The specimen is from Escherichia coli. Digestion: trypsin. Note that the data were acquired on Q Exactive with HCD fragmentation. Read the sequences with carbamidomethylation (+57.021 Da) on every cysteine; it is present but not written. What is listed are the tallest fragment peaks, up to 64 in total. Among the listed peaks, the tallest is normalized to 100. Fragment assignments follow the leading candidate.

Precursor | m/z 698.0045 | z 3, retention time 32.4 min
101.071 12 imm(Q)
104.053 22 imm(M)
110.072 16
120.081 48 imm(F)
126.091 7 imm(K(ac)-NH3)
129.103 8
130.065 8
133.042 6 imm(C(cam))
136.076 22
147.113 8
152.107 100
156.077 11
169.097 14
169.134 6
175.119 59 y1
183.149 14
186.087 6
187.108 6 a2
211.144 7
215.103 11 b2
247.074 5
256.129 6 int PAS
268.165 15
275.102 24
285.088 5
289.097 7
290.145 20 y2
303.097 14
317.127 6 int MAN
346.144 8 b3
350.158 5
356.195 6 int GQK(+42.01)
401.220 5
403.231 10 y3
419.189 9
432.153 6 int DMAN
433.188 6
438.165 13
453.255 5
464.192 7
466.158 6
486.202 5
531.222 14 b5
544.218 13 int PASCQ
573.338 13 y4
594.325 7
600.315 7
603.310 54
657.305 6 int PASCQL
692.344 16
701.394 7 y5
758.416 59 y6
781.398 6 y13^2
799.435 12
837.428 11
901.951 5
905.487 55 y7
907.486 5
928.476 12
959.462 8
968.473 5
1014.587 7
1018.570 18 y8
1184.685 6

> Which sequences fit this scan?
VDMANPASCQLFGQK(+42.01)LDR 0.90

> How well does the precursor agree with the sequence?
From the calculated m/z, 698.0032, an error of +1.9 ppm follows.

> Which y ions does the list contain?
y1, y2, y3, y4, y5, y6, y7, y8 and y13.